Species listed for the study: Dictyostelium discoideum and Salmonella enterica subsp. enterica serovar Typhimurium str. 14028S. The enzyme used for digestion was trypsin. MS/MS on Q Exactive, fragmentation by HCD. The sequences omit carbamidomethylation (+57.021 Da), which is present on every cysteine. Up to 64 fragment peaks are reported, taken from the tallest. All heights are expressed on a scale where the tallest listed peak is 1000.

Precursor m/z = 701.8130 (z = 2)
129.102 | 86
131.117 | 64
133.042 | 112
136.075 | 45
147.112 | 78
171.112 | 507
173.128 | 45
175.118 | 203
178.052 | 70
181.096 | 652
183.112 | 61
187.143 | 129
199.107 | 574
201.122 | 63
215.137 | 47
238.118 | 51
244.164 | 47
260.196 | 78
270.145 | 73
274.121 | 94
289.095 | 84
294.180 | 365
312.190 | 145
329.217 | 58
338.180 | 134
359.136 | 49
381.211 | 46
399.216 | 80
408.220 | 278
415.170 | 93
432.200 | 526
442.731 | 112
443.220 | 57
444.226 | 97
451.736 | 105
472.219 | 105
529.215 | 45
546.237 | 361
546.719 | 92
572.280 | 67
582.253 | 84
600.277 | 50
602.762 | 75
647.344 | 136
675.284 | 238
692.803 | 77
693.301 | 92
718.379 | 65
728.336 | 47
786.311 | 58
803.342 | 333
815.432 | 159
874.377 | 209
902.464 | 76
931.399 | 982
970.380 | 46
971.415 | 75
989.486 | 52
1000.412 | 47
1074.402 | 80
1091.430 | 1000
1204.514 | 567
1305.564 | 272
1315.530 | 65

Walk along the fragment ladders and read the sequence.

The precursor at m/z 701.8130 with charge 2+ has a neutral mass of 1401.611 Da.

y series | from C-terminus | start H2O + H+ (19.018):
y1 175.118: +156.100 = R
y3 432.200: +257.082 = a gap consistent with C(+57.02) + P, or E + Q
y4 546.237: +114.037 = N
y5 675.284: +129.047 = E
y6 803.342: +128.058 = Q
y7 874.377: +71.035 = A
y8 931.399: +57.022 = G
y9 1091.430: +160.031 = C(+57.02)
y10 1204.514: +113.084 = L/I
y11 1305.564: +101.050 = T
Subtracting the last y ion from MH+: 97.05 = P

The b ladder begins at 1.007 (a proton) and is read from the N-terminus:
b2 199.107: +198.100 = a gap consistent with P + T
b3 312.190: +113.083 = L/I
b4 472.219: +160.029 = C(+57.02)
b(n) 600.277: +128.058 = a gap consistent with Q, or A + G
b(n) 728.336: +128.059 = Q
b(n) 971.415: +243.079 = a gap consistent with D + Q, or E + N
From: last b ion; to: whole peptide (MH+ - H2O); difference: 413.19 = a gap, not read here

So far the sequence reads PTLCGAQEN<gap 257.082>R, with masses in place of the unread parts. L = Leu or Ile.

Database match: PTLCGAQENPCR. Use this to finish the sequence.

PC[Carbamidomethyl] weighs 257.083, for the gap of 257.082.
Total: 1401.613 Da calculated, 1401.611 Da from the precursor.

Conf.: confident, 99%
Annotation: y_1 (175.118), y_3 (432.200), y_4 (546.237), y_5 (675.284), y_6 (803.342), y_7 (874.377), y_8 (931.399), y_9 (1091.430), y_10 (1204.514), y_10++ (602.762), y_11 (1305.564), b_2 (199.107), b_3 (312.190), b_4 (472.219), b_6 (600.277), b_7 (728.336), b_9 (971.415), y_3-NH3 (415.170), y_4-NH3 (529.215), y_6-NH3 (786.311), y_9-NH3 (1074.402), b_2-H2O (181.096), b_3-H2O (294.180), a_2 (171.112), a_4 (444.226), a_6 (572.280), prec-H2O++ (692.803), prec-NH3++ (693.301), int. TL-CO (187.143), int. TL (215.137), int. LC (274.121), int. CGA (289.095), C(cam) immonium (133.042)